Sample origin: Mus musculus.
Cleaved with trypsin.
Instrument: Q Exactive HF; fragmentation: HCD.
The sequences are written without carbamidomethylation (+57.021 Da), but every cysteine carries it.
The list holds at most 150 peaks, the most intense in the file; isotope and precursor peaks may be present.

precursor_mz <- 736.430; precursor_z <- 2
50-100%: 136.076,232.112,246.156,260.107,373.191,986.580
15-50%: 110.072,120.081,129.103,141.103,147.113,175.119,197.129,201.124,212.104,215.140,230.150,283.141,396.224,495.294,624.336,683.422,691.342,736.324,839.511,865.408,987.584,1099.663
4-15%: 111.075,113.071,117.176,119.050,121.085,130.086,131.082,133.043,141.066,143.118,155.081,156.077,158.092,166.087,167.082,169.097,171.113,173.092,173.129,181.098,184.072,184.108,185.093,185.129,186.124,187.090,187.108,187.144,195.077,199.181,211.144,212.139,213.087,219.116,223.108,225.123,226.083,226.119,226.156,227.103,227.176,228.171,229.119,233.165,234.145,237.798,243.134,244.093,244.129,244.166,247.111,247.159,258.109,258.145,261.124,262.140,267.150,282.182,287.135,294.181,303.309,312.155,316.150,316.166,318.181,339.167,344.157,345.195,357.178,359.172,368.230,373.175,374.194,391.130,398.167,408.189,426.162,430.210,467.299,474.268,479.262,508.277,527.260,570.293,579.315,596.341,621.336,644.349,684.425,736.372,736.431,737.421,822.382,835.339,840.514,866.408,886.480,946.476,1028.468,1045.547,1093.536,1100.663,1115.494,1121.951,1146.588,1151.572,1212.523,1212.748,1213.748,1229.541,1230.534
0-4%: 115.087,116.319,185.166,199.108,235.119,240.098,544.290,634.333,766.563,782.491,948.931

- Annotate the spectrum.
  imm(F) = 120.081, imm(F) 13C = 121.085, y1-H2O+ = 129.103, y1-NH3+ = 130.086, a1+ = 133.043, y1+ = 147.113, y2-H2O+ = 226.156, a2+ = 232.112, y2+ = 244.166, b2+ = 260.107, internal IFG = 318.181, a3+ = 345.195, b3+ = 373.191, b3+ 13C = 374.194, y6+ = 683.422, y6+ 13C = 684.425, precursor++ = 736.431, y7+ = 782.491, y8+ = 839.511, y8+ 13C = 840.514, b8+ = 886.480, y9+ = 986.580, y9+ 13C = 987.584, y10+ = 1099.663, y10+ 13C = 1100.663, y11+ = 1212.748, y11+ 13C = 1213.748

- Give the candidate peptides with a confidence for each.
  {"CVLIFGVPSRVPK": "secure, 99%"}

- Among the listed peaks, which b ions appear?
  b2, b3 and b8.

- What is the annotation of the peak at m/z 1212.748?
  That's y11+ at m/z 1212.748, in other words the last 11 residues (LIFGVPSRVPK), charge 1+.

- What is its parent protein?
  Delta-aminolevulinic acid dehydratase (Alad, P10518), residues 75 to 87.

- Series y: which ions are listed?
  y1, y2, y6, y7, y8, y9, y10 and y11.